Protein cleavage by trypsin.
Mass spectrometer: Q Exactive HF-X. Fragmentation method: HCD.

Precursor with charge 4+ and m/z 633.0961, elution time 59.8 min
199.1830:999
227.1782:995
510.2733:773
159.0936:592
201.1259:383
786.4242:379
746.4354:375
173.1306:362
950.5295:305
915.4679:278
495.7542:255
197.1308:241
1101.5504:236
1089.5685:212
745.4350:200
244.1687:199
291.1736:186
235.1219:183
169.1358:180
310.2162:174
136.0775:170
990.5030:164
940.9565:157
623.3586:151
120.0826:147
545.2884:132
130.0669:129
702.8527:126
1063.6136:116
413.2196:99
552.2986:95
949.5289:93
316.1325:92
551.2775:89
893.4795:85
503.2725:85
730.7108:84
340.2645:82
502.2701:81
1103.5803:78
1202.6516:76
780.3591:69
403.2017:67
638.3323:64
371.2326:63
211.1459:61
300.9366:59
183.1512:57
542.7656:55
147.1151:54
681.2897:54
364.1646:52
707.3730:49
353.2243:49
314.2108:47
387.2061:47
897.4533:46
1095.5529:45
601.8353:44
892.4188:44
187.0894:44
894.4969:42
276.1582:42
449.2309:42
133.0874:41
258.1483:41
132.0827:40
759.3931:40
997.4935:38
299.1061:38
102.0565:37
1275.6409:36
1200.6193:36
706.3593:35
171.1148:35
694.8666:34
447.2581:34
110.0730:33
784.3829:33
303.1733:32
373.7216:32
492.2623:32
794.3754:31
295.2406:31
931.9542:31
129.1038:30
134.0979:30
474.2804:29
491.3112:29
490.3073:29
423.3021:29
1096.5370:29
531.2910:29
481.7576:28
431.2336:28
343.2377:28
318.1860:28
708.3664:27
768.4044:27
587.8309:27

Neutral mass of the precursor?
The neutral mass is 2528.355 Da, from (m/z − 1.00728) × 4.

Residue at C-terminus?
It is lysine (K).

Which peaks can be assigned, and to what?
147.1151 -> y(1); 276.1582 -> y(2); 413.2196 -> y(3); 510.2733 -> y(4); 623.3586 -> y(5); 786.4242 -> y(6); 915.4679 -> y(7); 1101.5504 -> y(8); 551.2775 -> y(8)++; 1200.6193 -> y(9); 940.9565 -> y(15)++; 997.4935 -> y(16)++; 1095.5529 -> y(18)++; 730.7108 -> y(18)+++; 768.4044 -> y(19)+++; 227.1782 -> b(2); 340.2645 -> b(3); 129.1038 -> y(1)-H2O; 258.1483 -> y(2)-H2O; 492.2623 -> y(4)-H2O; 897.4533 -> y(7)-H2O; 449.2309 -> y(7)-H2O++; 542.7656 -> y(8)-NH3++; 931.9542 -> y(15)-H2O++; 199.1830 -> a(2); 169.1358 -> internal PV-CO; 183.1512 -> internal LP-CO; 197.1308 -> internal PV; 211.1459 -> internal LP; 235.1219 -> internal PH; 310.2162 -> internal LPV; 316.1325 -> internal WE; 364.1646 -> internal PHE; 423.3021 -> internal LLPV; 681.2897 -> internal PHTSEE; 102.0565 -> imm(E); 110.0730 -> imm(H); 136.0775 -> imm(Y); 159.0936 -> imm(W)

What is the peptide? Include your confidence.
1. LLLPVLPHTSEEVWEYLPHEK (confidence 99%)

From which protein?
Isoleucine--tRNA ligase (ileS, A0ABP2B3B0, Leuconostoc gasicomitatum), residues 757 to 777.

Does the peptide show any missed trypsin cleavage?
The peptide contains none.